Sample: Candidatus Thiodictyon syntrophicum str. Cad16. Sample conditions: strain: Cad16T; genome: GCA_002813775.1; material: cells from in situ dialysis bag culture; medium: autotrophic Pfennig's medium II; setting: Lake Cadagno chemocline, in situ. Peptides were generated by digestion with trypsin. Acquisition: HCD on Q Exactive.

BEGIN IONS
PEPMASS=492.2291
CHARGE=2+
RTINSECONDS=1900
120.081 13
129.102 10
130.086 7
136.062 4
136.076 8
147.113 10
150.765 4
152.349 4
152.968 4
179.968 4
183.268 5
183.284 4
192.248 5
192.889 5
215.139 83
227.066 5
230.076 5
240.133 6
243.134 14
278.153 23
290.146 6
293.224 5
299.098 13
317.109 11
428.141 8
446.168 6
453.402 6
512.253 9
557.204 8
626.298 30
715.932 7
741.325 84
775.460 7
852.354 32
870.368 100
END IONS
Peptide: IEDNSFMK [99%]
Modifications: none | Formula: C42H66N10O15S | Precursor mass error: +0.7 ppm | Intensity explained: 80% | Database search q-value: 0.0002 | Protein match: 2,3,4,5-tetrahydropyridine-2,6-dicarboxylate N-succinyltransferase (dapD, A0A2K8U6Y6) | Species: Candidatus Thiodictyon | Measured neutral mass: 982.444 Da | Residues whose order the peaks leave open: S5-F6
Ion assignments: 870.368 = y7, 741.325 = y6, 215.139 = a2, 852.354 = y7-H2O, 626.298 = y5, 278.153 = y2, 243.134 = b2, 299.098 = int DNS-H2O, 120.081 = immonium F, 317.109 = int DNS, 147.113 = y1, 129.102 = y1-H2O, 512.253 = y4, 130.086 = y1-NH3, 230.076 = int DN